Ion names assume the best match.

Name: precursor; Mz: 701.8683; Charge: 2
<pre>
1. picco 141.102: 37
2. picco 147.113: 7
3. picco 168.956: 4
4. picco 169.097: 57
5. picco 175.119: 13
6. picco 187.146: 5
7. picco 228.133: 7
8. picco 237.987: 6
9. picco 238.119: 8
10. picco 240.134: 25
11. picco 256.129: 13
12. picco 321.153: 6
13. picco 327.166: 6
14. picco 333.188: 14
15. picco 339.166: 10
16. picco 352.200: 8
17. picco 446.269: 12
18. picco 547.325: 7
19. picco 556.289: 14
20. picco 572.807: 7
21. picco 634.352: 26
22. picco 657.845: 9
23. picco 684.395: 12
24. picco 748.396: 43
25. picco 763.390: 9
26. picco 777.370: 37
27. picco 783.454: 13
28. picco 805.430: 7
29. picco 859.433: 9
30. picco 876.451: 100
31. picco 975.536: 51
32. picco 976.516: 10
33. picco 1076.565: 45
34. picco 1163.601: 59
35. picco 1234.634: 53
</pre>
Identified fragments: 175.119 -> y1 +R; 333.188 -> y3 +SA; 446.269 -> y4 +I; 547.325 -> y5 +T; 634.352 -> y6 +S; 748.396 -> y7 +N; 876.451 -> y8 +Q; 1076.565 -> y10 +TV; 1163.601 -> y11 +S; 1234.634 -> y12 +A; 169.097 -> b2 +AP; 240.134 -> b3 +A; 327.166 -> b4 +S; 859.433 -> y8-17; 657.845 -> y13-17^2; 141.102 -> a2; 228.133 -> int. VQ; 238.119 -> int. PAS-18; 256.129 -> int. PAS
Possible sequences:
* APASTVQNSTISAR: 99%
Mods: none
Molecular formula: C57H99N19O22
Theoretical neutral mass: 1401.7212 Da
Mass error: +0.6 ppm
Share of listed intensity explained: 73%
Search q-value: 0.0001

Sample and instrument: Sample: Rattus norvegicus. Conditions of this sample: material: beta cell line (insulinoma cells); extract: anti-FLAG co-immunoprecipitate, on-bead tryptic digest. Digest: trypsin. Setup: Q Exactive, HCD.